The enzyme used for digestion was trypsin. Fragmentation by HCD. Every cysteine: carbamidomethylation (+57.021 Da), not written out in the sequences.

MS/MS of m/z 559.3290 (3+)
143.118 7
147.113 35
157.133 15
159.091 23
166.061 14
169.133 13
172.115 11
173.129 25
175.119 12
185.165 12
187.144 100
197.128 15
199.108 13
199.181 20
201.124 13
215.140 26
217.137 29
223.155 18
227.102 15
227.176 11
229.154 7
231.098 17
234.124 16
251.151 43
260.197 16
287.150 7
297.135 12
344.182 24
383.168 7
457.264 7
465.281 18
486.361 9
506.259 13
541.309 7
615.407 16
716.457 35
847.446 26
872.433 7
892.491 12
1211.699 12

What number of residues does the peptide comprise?
Its length is 15 residues.

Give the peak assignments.
147.113 (y1); 187.144 (y3++); 197.128 (b2-H2O); 199.181 (int. IL-CO); 215.140 (b2); 223.155 (int. LH-CO); 227.176 (int. IL); 231.098 (int. TE); 251.151 (int. LH); 260.197 (y2); 344.182 (int. ITE); 383.168 (int. PNGN); 457.264 (int. ITEL); 465.281 (b4); 486.361 (y4); 615.407 (y5); 716.457 (y6); 847.446 (b8); 1211.699 (y11)

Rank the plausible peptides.
TILHPNGNITELLLK
Confidence in the match: 0.99
Alternative assignments: none close

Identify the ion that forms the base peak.
At m/z 187.144 the ion is y3++, which denotes the last 3 residues (LLK), charge 2+.

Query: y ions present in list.
y1, y2, y3, y4, y5, y6 and y11.